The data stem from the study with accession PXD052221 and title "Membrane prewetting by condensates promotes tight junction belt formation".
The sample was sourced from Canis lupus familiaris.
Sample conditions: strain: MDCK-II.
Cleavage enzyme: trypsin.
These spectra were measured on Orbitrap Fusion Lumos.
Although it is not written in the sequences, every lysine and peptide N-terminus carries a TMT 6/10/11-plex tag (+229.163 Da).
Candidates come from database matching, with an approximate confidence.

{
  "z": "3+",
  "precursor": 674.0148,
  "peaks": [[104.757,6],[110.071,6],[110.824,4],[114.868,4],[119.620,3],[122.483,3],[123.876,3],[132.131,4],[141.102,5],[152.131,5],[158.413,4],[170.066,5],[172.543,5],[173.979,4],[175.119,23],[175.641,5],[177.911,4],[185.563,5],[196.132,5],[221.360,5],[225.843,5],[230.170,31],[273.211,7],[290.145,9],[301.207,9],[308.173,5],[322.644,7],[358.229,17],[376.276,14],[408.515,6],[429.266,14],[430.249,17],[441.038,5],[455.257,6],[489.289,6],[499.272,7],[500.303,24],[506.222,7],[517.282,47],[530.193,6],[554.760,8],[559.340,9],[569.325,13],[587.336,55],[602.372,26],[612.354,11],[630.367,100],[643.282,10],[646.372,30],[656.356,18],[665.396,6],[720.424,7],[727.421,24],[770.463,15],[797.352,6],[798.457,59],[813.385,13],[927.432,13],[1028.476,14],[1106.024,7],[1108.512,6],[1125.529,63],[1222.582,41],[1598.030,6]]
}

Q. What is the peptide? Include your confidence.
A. AESLPAPPTNGLHSEDR - 99%

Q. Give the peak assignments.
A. 110.071 = Imm-H, 175.119 = y1+, 230.170 = tag ion, 273.211 = a1+, 290.145 = y2+, 301.207 = b1+, 308.173 = int. GLH, 430.249 = b2+, 489.289 = a3+, 499.272 = b3-H2O+, 506.222 = y4+, 517.282 = b3+, 554.760 = y10-NH3++, 602.372 = a4+, 612.354 = b4-H2O+, 630.367 = b4+, 643.282 = y5+, 727.421 = b5+, 770.463 = a6+, 798.457 = b6+, 813.385 = y7+, 927.432 = y8+, 1028.476 = y9+, 1108.512 = y10-NH3+, 1125.529 = y10+, 1222.582 = y11+

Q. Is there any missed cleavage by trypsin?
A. Count: 0.